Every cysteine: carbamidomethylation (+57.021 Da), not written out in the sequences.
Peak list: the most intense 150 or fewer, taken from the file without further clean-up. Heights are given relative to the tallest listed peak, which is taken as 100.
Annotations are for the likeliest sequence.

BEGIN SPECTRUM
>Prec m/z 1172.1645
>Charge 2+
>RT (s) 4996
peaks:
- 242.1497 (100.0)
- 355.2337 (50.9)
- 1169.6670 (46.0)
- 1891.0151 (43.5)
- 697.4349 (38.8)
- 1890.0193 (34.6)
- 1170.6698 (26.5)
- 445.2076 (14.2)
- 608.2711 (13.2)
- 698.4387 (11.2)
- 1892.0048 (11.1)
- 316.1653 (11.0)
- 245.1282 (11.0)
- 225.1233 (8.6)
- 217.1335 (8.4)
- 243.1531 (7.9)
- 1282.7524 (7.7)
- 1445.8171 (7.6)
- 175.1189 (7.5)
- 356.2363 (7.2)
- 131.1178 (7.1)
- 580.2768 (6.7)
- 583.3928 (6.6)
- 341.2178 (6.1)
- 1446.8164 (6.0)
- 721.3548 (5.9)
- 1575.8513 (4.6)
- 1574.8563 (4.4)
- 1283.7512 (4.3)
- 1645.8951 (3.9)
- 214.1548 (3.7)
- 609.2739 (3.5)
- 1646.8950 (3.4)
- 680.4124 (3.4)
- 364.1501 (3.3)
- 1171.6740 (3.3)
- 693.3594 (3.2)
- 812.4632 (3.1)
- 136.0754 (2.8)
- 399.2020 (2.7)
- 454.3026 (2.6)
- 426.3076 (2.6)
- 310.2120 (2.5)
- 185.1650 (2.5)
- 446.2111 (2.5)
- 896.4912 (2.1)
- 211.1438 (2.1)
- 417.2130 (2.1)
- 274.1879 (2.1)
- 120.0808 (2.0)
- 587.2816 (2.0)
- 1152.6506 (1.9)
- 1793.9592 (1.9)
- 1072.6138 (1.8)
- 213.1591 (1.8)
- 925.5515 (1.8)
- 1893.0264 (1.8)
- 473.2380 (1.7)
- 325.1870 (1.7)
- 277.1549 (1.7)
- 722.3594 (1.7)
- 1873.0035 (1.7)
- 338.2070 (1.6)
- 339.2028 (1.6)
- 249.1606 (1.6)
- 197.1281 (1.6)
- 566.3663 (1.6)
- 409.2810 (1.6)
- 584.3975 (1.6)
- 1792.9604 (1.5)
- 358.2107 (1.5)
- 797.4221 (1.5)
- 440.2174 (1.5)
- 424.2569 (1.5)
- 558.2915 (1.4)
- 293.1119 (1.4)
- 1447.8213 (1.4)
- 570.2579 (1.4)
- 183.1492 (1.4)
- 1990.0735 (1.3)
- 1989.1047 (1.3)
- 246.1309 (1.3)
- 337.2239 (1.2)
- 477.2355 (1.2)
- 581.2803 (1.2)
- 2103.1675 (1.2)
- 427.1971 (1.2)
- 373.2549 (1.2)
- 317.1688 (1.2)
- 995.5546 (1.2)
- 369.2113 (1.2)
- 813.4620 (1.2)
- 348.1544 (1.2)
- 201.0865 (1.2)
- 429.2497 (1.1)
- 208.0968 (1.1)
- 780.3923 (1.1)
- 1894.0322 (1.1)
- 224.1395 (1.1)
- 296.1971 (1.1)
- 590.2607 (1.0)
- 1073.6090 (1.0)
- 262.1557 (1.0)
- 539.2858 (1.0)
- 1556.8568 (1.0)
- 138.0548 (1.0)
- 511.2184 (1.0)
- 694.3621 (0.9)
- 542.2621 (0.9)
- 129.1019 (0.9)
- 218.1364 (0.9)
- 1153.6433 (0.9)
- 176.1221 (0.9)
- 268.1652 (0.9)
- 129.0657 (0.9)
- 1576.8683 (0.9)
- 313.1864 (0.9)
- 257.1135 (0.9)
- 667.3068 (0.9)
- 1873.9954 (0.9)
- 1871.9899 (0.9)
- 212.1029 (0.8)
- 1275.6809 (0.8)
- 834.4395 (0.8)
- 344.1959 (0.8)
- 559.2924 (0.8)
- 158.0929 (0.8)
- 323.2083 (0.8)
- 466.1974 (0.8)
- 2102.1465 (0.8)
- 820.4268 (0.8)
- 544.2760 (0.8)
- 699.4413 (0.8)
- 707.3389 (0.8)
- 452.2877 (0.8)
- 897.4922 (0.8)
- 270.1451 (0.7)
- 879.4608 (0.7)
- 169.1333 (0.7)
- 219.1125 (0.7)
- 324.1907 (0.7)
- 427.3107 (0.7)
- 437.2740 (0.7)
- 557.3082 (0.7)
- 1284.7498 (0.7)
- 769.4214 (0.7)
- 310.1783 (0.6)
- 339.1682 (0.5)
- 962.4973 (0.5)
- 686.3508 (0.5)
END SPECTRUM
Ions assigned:
immonium F 120.0808
immonium Y 136.0754
y1-NH3 158.0929
internal VP-CO 169.1333
y1 175.1189
y1 isotope 176.1221
internal IP-CO 183.1492
internal LV-CO 185.1650
internal VP 197.1281
internal AE 201.0865
internal IP 211.1438
internal NP 212.1029
internal LV 213.1591
a2 214.1548
internal PF-CO 217.1335
internal PF-CO isotope 218.1364
internal FA 219.1125
b2-H2O 224.1395
b2-NH3 225.1233
b2 242.1497
b2 isotope 243.1531
internal PF 245.1282
internal PF isotope 246.1309
internal YI-CO 249.1606
y2 274.1879
internal YI 277.1549
internal EY 293.1119
internal LVP 310.2120
internal PFA 316.1653
internal PFA isotope 317.1688
internal NPL 325.1870
b3-H2O 337.2239
b3-NH3 338.2070
internal QLV 341.2178
internal VPF 344.1959
internal FAE 348.1544
b3 355.2337
b3 isotope 356.2363
internal IPF 358.2107
internal AEY 364.1501
y3 373.2549
internal PLVV 409.2810
internal NPLV 424.2569
a4 426.3076
a4 isotope 427.3107
b4-NH3 437.2740
internal IDNP 440.2174
internal PFAE 445.2076
internal PFAE isotope 446.2111
b4 454.3026
internal PFID 473.2380
internal AEYI 477.2355
internal FAEY 511.2184
y5-NH3 566.3663
y5 583.3928
y5 isotope 584.3975
internal PFIDN 587.2816
internal PFAEY 608.2711
internal PFAEY isotope 609.2739
b6-H2O 680.4124
y6 697.4349
y6 isotope 698.4387
y6 2nd isotope 699.4413
internal PFAEYI 721.3548
internal PFAEYI isotope 722.3594
y7 812.4632
y7 isotope 813.4620
y8 925.5515
y9 1072.6138
y9 isotope 1073.6090
y10-NH3 1152.6506
y10 1169.6670
y10 isotope 1170.6698
y10 2nd isotope 1171.6740
y11 1282.7524
y11 isotope 1283.7512
y11 2nd isotope 1284.7498
y12 1445.8171
y12 isotope 1446.8164
y12 2nd isotope 1447.8213
y13-H2O 1556.8568
y13 1574.8563
y13 isotope 1575.8513
y13 2nd isotope 1576.8683
y14 1645.8951
y14 isotope 1646.8950
y15 1792.9604
y15 isotope 1793.9592
y16-H2O 1871.9899
y16-NH3 1873.0035
y16-NH3 isotope 1873.9954
y16 1890.0193
y16 isotope 1891.0151
y16 2nd isotope 1892.0048
Proposed peptide: IQLVPFAEYIPFIDNPLVVR (0.99)
Calculated monoisotopic mass: 2342.3038 Da; Error: +4.5 ppm; Backbone bonds with an ion: 17 of 19; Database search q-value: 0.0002; Protein's organism: Treponema denticola; Neutral mass: 2342.314 Da

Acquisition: The sample analysed here came from Treponema denticola ATCC 35405. Sample conditions: strain: ATCC 35405. Protein cleavage by trypsin. What were the spectra measured on? Q Exactive.